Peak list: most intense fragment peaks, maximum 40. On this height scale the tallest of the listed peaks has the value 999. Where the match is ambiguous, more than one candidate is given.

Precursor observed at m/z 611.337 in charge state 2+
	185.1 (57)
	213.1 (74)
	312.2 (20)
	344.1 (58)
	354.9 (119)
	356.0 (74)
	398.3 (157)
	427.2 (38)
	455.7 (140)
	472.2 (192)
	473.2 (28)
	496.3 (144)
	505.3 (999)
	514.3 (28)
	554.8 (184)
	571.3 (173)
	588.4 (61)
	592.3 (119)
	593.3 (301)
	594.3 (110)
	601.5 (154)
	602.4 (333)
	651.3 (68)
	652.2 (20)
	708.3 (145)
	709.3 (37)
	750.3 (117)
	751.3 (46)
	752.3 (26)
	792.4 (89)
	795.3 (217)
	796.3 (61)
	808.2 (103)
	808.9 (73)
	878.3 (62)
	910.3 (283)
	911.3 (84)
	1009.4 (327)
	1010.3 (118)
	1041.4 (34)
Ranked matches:
1. LVVDSHVQYR[Label:13C(6)], secure, 99%
Modifications: a heavy SILAC label on R10
Elemental formula: C48[13C]6H86N16O16
Matched intensity: 80%
Bonds covered: 9 of 9
From protein: Pre-mRNA-processing-splicing factor 8 (PRPF8, Q6P2Q9)
Protein positions: 556-565
Peak annotations: 505.3 = y8^2; 602.4 = precursor-18^2; 1009.4 = y8; 910.3 = y7; 795.3 = y6; 472.2 = y3; 554.8 = y9^2; 571.3 = y4; 398.3 = y6^2; 708.3 = y5; 496.3 = y8-18^2 or b5-18; 455.7 = y7^2; 354.9 = y5^2; 1010.3 = y8+i; 750.3 = b7; 911.3 = y7+i; 213.1 = b2; 651.3 = b6; 878.3 = b8; 796.3 = y6+i; 344.1 = y2; 185.1 = a2; 751.3 = b7+i; 427.2 = b4; 709.3 = y5+i; 1041.4 = b9; 514.3 = b5; 473.2 = y3+i; 312.2 = b3; 652.2 = b6+i

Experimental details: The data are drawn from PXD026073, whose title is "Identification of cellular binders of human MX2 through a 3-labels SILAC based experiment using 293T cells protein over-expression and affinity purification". The sample derives from Homo sapiens. The digesting enzyme was trypsin. Instrument: LTQ Orbitrap Velos. Fragment masses are of low resolution, good to about 0.5 m/z.